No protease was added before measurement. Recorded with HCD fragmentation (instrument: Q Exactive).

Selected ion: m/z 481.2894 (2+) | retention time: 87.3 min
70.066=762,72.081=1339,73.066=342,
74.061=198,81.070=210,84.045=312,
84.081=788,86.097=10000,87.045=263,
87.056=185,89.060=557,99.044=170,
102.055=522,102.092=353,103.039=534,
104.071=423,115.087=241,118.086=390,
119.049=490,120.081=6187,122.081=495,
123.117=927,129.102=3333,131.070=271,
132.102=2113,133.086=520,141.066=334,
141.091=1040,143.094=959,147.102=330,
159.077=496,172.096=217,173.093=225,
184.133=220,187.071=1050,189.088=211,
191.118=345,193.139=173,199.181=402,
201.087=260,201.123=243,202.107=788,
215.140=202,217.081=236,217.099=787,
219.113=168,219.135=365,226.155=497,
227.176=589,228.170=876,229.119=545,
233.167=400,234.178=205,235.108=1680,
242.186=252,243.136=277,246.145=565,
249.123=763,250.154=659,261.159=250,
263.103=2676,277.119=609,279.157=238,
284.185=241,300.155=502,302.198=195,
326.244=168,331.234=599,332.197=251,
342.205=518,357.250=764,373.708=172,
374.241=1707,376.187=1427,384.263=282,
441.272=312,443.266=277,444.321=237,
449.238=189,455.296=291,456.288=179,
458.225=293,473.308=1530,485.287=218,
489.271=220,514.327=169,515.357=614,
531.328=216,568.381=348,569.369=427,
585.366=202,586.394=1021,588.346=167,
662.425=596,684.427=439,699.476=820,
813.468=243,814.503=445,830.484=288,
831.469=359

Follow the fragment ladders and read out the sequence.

The precursor ion at m/z 481.2894 carries charge 2+, so its neutral mass is 960.564 Da.

The y series goes from the C-terminus, and its starting value is water plus a proton (19.018):
y1 132.102: +113.084 = L/I
y2 246.145: +114.043 = N
y3 374.241: +128.096 = K
y4 473.308: +99.067 = V
y5 586.394: +113.086 = L/I
y6 699.476: +113.082 = L/I
y7 814.503: +115.027 = D
Taking the last y ion from MH+ leaves 147.07 = F

b series from the N-terminal end, starting value H+ (1.007):
b2 263.103: +262.096 = a gap that may be D + F, or M + M (this step gives no order)
b3 376.187: +113.084 = L/I
b4 489.271: +113.084 = L/I
b? 830.484: +341.213 = residues not identified by this step
Remaining mass between the last b ion and MH+ - H2O: 113.08 = L/I

Peptide: FDLLVKNL | calculated mass: 960.564 Da. Note that the steps do not separate L from I.

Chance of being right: 99%
Assignments: 72.08 (imm. V), 84.08 (imm. K-17), 86.10 (imm. L/I), 87.06 (imm. N), 120.08 (imm. F), 132.10 (y_1), 199.18 (int LL-28), 227.18 (int LL), 228.17 (int VK), 229.12 (y_2-17), 235.11 (a_2), 246.15 (y_2), 263.10 (b_2), 326.24 (int LLV), 342.21 (int DLL), 374.24 (y_3), 376.19 (b_3), 441.27 (int DLLV), 455.30 (y_4-18), 473.31 (y_4), 489.27 (b_4), 569.37 (y_5-17), 586.39 (y_5), 699.48 (y_6), 814.50 (y_7), 830.48 (b_7)